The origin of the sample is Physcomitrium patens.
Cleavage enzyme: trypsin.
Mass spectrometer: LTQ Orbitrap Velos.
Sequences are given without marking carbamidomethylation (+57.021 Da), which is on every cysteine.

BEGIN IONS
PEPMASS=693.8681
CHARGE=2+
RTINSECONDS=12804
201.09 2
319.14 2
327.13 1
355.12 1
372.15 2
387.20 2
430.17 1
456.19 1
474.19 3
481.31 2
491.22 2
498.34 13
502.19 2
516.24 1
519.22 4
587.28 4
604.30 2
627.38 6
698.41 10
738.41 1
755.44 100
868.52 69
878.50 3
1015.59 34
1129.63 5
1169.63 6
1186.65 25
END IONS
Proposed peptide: AEGNFLGAEPILR
Confidence in the match: fairly high
PTMs: none
Chemical formula: C62H99N17O19
Calculated mass: 1385.7303 Da
Bonds covered: 8 of 12
From protein: Aminomethyltransferase (LOC112289169, A0A2K1JQF2)
Taxon: Physcomitrium patens
Observed mass: 1385.722 Da
Fragment annotation:
mz,ion
201.09,b2
319.14,internal GNF
355.12,b4-17
372.15,b4
481.31,y4-17
491.22,a5
498.34,y4
502.19,b5-17
519.22,b5
627.38,y5
698.41,y6
738.41,y7-17
755.44,y7
868.52,y8
1015.59,y9
1129.63,y10
1169.63,y11-17
1186.65,y11